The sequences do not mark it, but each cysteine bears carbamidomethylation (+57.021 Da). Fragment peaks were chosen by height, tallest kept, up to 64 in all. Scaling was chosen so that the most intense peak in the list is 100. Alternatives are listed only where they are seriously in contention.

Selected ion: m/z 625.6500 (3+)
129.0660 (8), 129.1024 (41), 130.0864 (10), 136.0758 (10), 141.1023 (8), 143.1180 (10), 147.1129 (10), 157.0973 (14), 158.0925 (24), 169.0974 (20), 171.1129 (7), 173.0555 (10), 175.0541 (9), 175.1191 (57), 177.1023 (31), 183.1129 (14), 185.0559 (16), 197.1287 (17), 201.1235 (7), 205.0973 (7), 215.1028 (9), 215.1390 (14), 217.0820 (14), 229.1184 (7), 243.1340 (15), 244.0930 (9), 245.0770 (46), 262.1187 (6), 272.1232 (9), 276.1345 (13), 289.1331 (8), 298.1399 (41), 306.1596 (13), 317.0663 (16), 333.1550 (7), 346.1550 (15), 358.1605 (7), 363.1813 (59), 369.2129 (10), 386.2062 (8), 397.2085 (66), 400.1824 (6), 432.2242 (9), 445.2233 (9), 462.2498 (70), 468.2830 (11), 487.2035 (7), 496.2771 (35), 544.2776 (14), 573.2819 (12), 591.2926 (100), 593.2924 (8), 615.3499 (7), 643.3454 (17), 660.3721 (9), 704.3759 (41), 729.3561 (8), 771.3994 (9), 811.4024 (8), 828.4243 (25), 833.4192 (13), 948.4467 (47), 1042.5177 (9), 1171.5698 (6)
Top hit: VPAEVFQGVDEIEVGMR
Match confidence: very strong, 98%
PTMs: none
Formula: C82H131N21O27S
Calculated mass: 1873.9244 Da
Error: +2.0 ppm
Share of listed intensity explained: 83%
Backbone bonds with an ion: 14 of 16
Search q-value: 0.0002
Order taken from the database: V1-P2, A3-E4
Peak assignments:
GV-CO internal 129.1024
PA-CO internal 141.1023
GV internal 157.0973
y1-NH3 158.0925
PA internal 169.0974
y1 175.1191
b2 197.1287
EV-CO internal 201.1235
VD internal 215.1028
EI-CO internal 215.1390
DE-CO internal 217.0820
EV internal 229.1184
EI internal 243.1340
DE internal 245.0770
GVD internal 272.1232
FQ internal 276.1345
y2-NH3 289.1331
PAE internal 298.1399
y2 306.1596
FQG internal 333.1550
y3-NH3 346.1550
DEI internal 358.1605
y3 363.1813
a4 369.2129
b4 397.2085
QGVD internal 400.1824
VFQG internal 432.2242
y4-NH3 445.2233
y4 462.2498
a5 468.2830
DEIE internal 487.2035
b5 496.2771
PAEVF internal 544.2776
y5-H2O 573.2819
y5 591.2926
a6 615.3499
b6 643.3454
y6 704.3759
b7 771.3994
b8-NH3 811.4024
b8 828.4243
y7 833.4192
y8 948.4467
b10 1042.5177
b11 1171.5698

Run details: The sample was prepared from Vibrio anguillarum. The study examines how the fish pathogen Vibrio anguillarum adapts its proteome to conditions mimicking vibriosis: growth phase, oxidative stress, iron limitation and exposure to salmon serum (complement). Cell pellets and secretomes were profiled by label-free proteomics. The digestion used trypsin. Acquisition: HCD on Q Exactive.